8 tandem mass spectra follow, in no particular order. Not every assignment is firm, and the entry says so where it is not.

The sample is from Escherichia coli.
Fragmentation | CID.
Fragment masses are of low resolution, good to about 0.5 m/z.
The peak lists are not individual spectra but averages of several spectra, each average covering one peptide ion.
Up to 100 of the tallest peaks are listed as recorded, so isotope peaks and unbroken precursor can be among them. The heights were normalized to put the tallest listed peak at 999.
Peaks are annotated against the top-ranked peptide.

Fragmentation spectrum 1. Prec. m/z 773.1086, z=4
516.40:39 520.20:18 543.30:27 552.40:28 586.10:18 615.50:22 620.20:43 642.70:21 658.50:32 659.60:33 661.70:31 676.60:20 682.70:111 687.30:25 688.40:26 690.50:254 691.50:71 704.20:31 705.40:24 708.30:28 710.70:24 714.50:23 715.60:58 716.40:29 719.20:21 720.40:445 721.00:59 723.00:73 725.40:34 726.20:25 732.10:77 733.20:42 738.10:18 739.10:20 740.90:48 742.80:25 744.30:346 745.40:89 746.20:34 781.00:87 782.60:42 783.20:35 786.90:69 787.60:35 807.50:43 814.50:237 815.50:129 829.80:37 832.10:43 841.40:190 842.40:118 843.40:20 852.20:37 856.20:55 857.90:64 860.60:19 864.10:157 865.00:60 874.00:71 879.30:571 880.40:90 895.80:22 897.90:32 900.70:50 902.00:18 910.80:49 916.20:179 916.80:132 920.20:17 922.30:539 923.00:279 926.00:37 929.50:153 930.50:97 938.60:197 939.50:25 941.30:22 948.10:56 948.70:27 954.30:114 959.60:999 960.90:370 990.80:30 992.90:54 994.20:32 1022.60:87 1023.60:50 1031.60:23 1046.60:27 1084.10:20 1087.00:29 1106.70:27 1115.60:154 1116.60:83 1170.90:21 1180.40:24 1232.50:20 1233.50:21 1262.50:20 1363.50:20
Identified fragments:
1031.60,y9
690.50,y12^2 +PNH
814.50,y14^2 +TM[+15.9949]
864.10,y15^2 +V
929.50,y16^2 +M
1022.60,y18^2 +GE
1115.60,y20^2 +GE
744.30,y20^3
841.40,y22^3 +YQ
879.30,y23^3 +N
922.30,y24^3 +E
1046.60,b9
1232.50,b11 +GE
Candidate: LVIENYQGEGEMVTM[+15.9949]PNHPNKPEM[+15.9949]GSR [98%]
Taxon: Escherichia coli
Order not fixed by the main ion series: L1-I3, Y6-Q7, G8-E9, G10-E11, T14-M15, P16-H18, P19-R27

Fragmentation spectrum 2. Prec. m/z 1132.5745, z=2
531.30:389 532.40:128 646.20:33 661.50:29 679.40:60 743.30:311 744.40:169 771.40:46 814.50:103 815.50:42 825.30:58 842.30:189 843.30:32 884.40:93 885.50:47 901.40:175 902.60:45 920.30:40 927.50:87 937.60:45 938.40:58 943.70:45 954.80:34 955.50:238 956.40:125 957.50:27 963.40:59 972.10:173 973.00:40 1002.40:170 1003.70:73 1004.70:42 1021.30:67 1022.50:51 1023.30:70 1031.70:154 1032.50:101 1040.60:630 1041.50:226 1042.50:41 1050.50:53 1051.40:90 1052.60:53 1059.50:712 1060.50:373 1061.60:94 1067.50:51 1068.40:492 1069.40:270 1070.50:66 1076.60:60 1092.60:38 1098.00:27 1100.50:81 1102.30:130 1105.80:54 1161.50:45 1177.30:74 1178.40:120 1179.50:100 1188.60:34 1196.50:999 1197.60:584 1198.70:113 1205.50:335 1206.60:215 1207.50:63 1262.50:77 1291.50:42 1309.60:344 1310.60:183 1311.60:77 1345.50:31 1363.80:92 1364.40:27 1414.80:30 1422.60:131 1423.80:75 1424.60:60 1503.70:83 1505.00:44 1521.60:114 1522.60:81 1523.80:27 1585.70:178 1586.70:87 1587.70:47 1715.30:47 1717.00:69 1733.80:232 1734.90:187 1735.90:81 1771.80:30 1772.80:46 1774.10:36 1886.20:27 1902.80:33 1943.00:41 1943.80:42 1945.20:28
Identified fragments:
531.30,y5
646.20,y6 +D
743.30,y7 +P
814.50,y8 +A
901.40,y9 +S
1002.40,y10 +T
1059.50,y11 +G
1196.50,y12 +H
1309.60,y13 +I
1422.60,y14 +L
1585.70,y15 +Y
1771.80,y17 +GE
1943.00,y19 +GN
972.10,y19^2
1040.60,y20^2 +H
842.30,b8
955.50,b9 +L
1068.40,b10 +I
1205.50,b11 +H
1262.50,b12 +G
1521.60,b15 +TSA
1733.80,b17 +PD
884.40,y9-NH3
1291.50,y13-H2O
825.30,b8-NH3
938.40,b9-NH3
1050.50,b10-H2O
1051.40,b10-NH3
1188.60,b11-NH3
1345.50,b13-H2O
1503.70,b15-H2O
1902.80,b19-NH3
532.40,y5+i
744.40,y7+i
815.50,y8+i
843.30,b8+i
885.50,y9-NH3+i
902.60,y9+i
956.40,b9+i
1052.60,b10-NH3+i
1060.50,y11+i
1069.40,b10+i
1197.60,y12+i
1206.60,b11+i
1310.60,y13+i
1522.60,b15+i
1586.70,y15+i
1734.90,b17+i
1943.80,y19+i
Candidate: LAHGNGEYLIHGTSAPDSVGLR [99%]
Taxon: Escherichia coli
Order not fixed by the main ion series: L1-A2, G4-N5, G6-E7, S18-R22

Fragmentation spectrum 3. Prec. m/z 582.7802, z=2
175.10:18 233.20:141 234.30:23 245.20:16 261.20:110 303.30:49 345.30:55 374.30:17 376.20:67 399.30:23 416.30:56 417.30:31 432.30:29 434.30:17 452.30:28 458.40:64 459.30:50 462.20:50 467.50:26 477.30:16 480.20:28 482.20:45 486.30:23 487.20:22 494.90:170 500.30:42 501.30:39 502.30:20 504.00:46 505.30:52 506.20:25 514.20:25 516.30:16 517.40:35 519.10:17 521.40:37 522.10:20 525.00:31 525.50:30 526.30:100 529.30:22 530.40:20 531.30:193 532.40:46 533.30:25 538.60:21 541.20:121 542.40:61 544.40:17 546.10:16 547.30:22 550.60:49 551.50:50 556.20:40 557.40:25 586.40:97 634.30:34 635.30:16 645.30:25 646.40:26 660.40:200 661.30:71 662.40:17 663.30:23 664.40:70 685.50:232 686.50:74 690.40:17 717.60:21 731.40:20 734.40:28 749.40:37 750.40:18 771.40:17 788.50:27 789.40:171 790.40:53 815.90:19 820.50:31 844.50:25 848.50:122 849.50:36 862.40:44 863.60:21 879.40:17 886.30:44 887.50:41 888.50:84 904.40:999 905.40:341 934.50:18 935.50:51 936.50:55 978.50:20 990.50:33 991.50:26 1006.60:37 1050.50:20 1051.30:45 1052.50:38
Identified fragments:
175.10,y1 +R
303.30,y2 +Q
416.30,y3 +I
531.30,y4 +D
660.40,y5 +E
789.40,y6 +E
904.40,y7 +D
526.30,y8^2 +F
261.20,b2 +LF
376.20,b3 +D
505.30,b4 +E
634.30,b5 +E
749.40,b6 +D
862.40,b7 +I
990.50,b8 +Q
399.30,y3-NH3
844.50,b7-H2O
233.20,a2
532.40,y4+i
635.30,b5+i
661.30,y5+i
750.40,b6+i
790.40,y6+i
863.60,b7+i
905.40,y7+i
991.50,b8+i
Candidate: LFDEEDIQR [99%]
Taxon: Escherichia coli
Order not fixed by the main ion series: none

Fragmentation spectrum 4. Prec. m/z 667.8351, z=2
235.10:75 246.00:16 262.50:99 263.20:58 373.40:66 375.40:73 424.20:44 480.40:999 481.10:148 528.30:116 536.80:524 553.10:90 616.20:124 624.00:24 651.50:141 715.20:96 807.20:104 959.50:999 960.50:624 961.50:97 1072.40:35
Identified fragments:
373.40,y3 +VVR
616.20,y5 +NE
715.20,y6 +V
959.50,y8 +PM[+15.9949]
480.40,y8^2
1072.40,y9 +I
536.80,y9^2
263.20,b2 +MM
246.00,b2-NH3
235.10,a2
960.50,y8+i
Candidate: MMIPM[+15.9949]VNEVVR [99%]
Taxon: Escherichia coli
Order not fixed by the main ion series: P4-M5, N7-E8, V9-R11

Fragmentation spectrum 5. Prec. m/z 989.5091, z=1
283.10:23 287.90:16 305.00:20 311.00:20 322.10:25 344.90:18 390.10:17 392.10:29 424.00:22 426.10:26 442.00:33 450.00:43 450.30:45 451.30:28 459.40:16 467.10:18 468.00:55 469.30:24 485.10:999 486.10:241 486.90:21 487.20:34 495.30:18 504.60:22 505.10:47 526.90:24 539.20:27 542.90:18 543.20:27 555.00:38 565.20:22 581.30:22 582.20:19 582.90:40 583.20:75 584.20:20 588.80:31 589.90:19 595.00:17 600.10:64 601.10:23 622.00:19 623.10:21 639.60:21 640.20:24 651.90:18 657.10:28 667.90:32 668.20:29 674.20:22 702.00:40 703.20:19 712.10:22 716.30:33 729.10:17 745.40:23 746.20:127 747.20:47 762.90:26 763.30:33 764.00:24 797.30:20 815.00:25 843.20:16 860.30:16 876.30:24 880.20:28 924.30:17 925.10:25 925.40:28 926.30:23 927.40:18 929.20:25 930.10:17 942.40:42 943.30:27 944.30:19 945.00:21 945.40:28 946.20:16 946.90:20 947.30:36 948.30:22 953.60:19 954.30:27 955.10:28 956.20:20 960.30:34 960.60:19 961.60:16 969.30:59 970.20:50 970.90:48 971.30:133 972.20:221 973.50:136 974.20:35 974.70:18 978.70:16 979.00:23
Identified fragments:
485.10,y3 +YFR
746.20,y5-NH3
971.30,p-H2O
972.20,p-NH3
486.10,y3+i
747.20,y5-NH3+i
Candidate: IIYDYFR [99%]
Taxon: Escherichia coli
Order not fixed by the main ion series: I1-D4, Y5-R7

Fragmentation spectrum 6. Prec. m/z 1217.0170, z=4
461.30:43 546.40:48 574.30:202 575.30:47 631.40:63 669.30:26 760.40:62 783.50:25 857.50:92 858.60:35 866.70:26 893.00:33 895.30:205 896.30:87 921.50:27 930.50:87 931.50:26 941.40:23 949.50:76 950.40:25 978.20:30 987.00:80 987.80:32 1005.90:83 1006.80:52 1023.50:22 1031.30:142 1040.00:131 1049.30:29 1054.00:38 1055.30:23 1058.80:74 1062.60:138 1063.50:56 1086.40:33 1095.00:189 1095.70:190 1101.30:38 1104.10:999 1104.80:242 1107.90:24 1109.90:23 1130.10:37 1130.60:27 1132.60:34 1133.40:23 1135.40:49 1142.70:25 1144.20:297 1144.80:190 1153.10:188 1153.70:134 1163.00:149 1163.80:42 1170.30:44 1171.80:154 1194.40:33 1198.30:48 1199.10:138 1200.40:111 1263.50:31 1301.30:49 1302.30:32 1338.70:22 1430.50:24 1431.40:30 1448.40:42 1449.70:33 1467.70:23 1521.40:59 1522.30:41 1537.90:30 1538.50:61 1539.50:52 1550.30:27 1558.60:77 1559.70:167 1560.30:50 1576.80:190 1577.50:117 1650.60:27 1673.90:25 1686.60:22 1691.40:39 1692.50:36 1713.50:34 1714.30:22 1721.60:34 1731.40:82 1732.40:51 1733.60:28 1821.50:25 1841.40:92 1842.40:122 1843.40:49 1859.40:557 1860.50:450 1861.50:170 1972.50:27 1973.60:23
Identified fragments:
574.30,y11^2
1576.80,y15
1144.80,y21^2
1104.10,b19^2
1673.90,b30^2
1859.40,b33^2 +WAD
1558.60,y15-H2O
1559.70,y15-NH3
1538.50,b13-H2O
1031.30,y19^2 or b18-H2O^2
Candidate: LM[+15.9949]NC[+57.0215]C[+57.0215]GGYLNHYGDYSSAQIAEGLNYTYGGWADGNSPSDIENSK [60%]; something unlisted [40%]

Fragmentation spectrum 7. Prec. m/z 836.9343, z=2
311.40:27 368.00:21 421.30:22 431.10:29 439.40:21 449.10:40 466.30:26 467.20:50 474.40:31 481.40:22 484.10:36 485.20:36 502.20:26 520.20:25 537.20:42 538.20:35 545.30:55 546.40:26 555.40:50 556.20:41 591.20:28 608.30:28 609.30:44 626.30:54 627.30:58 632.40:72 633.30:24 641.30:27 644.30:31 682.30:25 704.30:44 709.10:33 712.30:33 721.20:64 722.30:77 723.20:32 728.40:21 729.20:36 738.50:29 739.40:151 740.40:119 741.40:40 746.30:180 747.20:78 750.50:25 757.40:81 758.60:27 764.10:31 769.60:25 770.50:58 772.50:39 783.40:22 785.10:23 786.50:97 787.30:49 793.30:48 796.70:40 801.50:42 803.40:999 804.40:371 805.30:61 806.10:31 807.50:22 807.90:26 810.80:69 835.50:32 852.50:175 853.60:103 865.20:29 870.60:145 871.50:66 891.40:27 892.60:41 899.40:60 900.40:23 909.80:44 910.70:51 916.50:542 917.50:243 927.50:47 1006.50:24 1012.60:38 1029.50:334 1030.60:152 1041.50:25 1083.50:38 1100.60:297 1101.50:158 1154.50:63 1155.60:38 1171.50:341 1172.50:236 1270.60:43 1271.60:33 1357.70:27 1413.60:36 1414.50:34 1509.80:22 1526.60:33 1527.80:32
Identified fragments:
632.40,y6
746.30,y7 +N
803.40,y8 +G
916.50,y9 +L
1029.50,y10 +L
1100.60,y11 +A
1171.50,y12 +A
1357.70,y14 +SV
502.20,b6
644.30,b8 +AA
757.40,b9 +L
870.60,b10 +L
927.50,b11 +G
1041.50,b12 +N
1413.60,b16
728.40,y7-H2O
786.50,y8-NH3
1012.60,y10-NH3
555.40,b7-H2O
626.30,b8-H2O
627.30,b8-NH3
739.40,b9-H2O
852.50,b10-H2O
1509.80,b17-NH3
633.30,y6+i
747.20,y7+i
758.60,b9+i
804.40,y8+i
853.60,b10-H2O+i
871.50,b10+i
917.50,y9+i
1030.60,y10+i
1101.50,y11+i
1172.50,y12+i
1414.50,b16+i
Candidate: GSGNSVAALLGNSNGNLK [99%]
Taxon: Escherichia coli
Order not fixed by the main ion series: G1-N4, S5-V6, S13-N16, L17-K18

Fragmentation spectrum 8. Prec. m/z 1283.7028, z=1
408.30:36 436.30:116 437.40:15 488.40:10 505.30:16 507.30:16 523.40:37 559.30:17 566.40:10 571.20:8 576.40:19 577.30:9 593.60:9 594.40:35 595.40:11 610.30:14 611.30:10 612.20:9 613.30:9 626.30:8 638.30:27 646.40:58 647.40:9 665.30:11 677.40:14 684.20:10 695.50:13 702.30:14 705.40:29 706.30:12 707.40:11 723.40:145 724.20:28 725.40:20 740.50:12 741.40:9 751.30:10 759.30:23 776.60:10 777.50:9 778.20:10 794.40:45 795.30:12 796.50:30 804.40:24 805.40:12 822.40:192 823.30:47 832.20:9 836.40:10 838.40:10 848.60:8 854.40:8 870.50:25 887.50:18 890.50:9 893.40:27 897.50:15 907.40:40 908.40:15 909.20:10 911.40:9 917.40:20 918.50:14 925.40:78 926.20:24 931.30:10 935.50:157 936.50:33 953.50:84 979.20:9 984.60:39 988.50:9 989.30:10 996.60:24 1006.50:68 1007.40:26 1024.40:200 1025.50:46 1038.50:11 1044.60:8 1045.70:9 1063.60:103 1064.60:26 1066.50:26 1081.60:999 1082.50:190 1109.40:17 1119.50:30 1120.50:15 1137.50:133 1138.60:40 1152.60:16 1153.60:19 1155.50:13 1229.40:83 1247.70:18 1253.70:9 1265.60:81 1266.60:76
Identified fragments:
1081.60,y10
1024.40,b10
1137.50,b11 +L
1063.60,y10-H2O
907.40,b9-H2O
1006.50,b10-H2O
1265.60,p-H2O
908.40,b9-H2O+i
1007.40,b10-H2O+i
1025.50,b10+i
1064.60,y10-H2O+i
1082.50,y10+i
1138.60,b11+i
Candidate: MAPPQISAEVLK [99%]
Taxon: Escherichia coli
Order not fixed by the main ion series: M1-A2, P3-V10